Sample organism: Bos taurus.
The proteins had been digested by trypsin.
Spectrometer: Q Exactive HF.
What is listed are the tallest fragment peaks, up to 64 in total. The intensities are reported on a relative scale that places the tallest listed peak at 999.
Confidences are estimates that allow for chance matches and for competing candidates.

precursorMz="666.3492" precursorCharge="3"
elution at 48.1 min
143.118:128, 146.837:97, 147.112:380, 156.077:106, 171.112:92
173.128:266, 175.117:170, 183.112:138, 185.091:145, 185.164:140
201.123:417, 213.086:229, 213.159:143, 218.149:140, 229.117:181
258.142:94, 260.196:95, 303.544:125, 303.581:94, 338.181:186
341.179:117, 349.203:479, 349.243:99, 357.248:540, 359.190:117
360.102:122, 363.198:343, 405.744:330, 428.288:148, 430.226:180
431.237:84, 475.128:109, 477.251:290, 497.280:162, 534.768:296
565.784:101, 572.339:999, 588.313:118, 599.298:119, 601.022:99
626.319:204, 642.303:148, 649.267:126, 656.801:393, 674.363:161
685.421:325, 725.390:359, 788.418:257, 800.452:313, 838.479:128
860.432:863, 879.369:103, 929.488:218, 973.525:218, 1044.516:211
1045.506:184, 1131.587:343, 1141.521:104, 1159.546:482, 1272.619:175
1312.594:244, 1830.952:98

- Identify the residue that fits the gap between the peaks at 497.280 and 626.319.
  Observed 129.039, residue mass 129.043, matched to glutamate (E).

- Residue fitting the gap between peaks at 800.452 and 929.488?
  They sit 129.036 apart, and that matches glutamate (E) (residue mass 129.043).

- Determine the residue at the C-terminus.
  Lysine [K].

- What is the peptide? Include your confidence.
  RKPDEVLDDEDIGSAPLK
How sure: probable, 90%

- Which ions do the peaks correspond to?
  * 143.12 = internal IG-CO
* 147.11 = y1
* 171.11 = internal IG
* 185.09 = internal PD-CO
* 185.16 = internal VL-CO
* 201.12 = internal EV-CO
* 213.09 = internal PD
* 213.16 = internal VL
* 229.12 = internal EV
* 258.14 = internal IGS
* 260.20 = y2
* 341.18 = internal KPD
* 357.25 = y3
* 360.10 = internal DDE
* 363.20 = b6 2+
* 428.29 = y4
* 475.13 = internal DDED
* 477.25 = b8 2+
* 497.28 = b4
* 534.77 = b9 2+
* 572.34 = y6
* 599.30 = b10 2+
* 626.32 = b5
* 656.80 = b11 2+
* 685.42 = y7
* 725.39 = b6
* 800.45 = y8
* 838.48 = b7
* 929.49 = y9
* 1044.52 = y10
* 1141.52 = y11-H2O
* 1159.55 = y11
* 1272.62 = y12
* 1312.59 = b11

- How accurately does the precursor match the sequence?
  Since the calculated m/z is 666.3444, the error works out to +7.2 ppm.

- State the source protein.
  Basigin (BSG, F6RFP6), residues 282 to 299.

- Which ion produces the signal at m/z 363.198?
  m/z 363.198: b6 2+, the first 6 residues (RKPDEV), charge 2+.

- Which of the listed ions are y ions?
  y1, y2, y3, y4, y6, y7, y8, y9, y10, y11 and y12.